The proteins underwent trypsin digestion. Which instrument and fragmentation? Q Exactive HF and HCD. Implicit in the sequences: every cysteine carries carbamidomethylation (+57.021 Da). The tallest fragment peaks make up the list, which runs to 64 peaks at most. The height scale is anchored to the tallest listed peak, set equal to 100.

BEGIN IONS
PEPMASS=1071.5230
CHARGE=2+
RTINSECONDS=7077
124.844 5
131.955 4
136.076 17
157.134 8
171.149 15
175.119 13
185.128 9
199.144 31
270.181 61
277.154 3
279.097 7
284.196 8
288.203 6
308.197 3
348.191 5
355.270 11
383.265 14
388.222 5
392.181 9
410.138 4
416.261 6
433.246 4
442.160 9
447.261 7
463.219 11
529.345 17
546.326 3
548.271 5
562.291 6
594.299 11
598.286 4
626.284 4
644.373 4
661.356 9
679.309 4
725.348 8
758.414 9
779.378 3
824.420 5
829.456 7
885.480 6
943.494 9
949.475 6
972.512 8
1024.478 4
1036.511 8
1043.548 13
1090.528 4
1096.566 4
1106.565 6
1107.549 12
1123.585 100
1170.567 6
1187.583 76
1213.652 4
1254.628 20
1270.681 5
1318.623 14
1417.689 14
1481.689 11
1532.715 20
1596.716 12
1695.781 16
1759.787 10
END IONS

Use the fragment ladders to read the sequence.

Precursor m/z 1071.5230, charge 2+, neutral mass 2141.031 Da.

y ions, from the C-terminus, starting at water plus a proton (19.018):
y1 175.119: +156.101 = R
y2 288.203: +113.084 = L/I
y3 416.261: +128.058 = Q
y4 529.345: +113.084 = L/I
y5 644.373: +115.028 = D
y6 758.414: +114.041 = N
y7 829.456: +71.042 = A
y8 943.494: +114.038 = N
y9 1090.528: +147.034 = M(+15.99)
y10 1187.583: +97.055 = P
y11 1318.623: +131.040 = M
y12 1481.689: +163.066 = Y
y13 1596.716: +115.027 = D
y14 1759.787: +163.071 = Y
From the last y ion to the whole peptide (MH+): 382.25 = a gap, left open

Take a proton (1.007) as the start and read the b series from the N-terminus:
b2 199.144: +198.137 = tentatively V + V
b3 270.181: +71.037 = A
b4 383.265: +113.084 = L/I
b5 546.326: +163.061 = Y
b6 661.356: +115.030 = D
b7 824.420: +163.064 = Y

Sequence with mass gaps: <198.137>ALYDYMPM[Oxidation]NANDLQLR. Mass does not tell L from I, so L stands for either.

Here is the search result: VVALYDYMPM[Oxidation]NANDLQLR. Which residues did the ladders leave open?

- VV: calculated 198.137, observed 198.137
The peptide's calculated mass is 2141.029 Da.

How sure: very strong
What each peak is: y1 = 175.119; y2 = 288.203; y3 = 416.261; y4 = 529.345; y5 = 644.373; y6 = 758.414; y7 = 829.456; y8 = 943.494; y9 = 1090.528; y10 = 1187.583; y10++ = 594.299; y11 = 1318.623; y12 = 1481.689; y13 = 1596.716; y14 = 1759.787; b2 = 199.144; b3 = 270.181; b4 = 383.265; b5 = 546.326; b6 = 661.356; b7 = 824.420; y10-CH4SO = 1123.585; y10-NH3 = 1170.567; y11-CH4SO = 1254.628; y12-CH4SO = 1417.689; y13-CH4SO = 1532.715; y14-CH4SO = 1695.781; a2 = 171.149; a4 = 355.270; internal AL-CO = 157.134; internal AL = 185.128; internal LY = 277.154; internal YD = 279.097; internal VAL = 284.196; internal ALY = 348.191; internal LYD = 392.181; internal DYM = 410.138; internal YDY = 442.160; internal VALY = 447.261; internal ALYD = 463.219; imm. Y = 136.076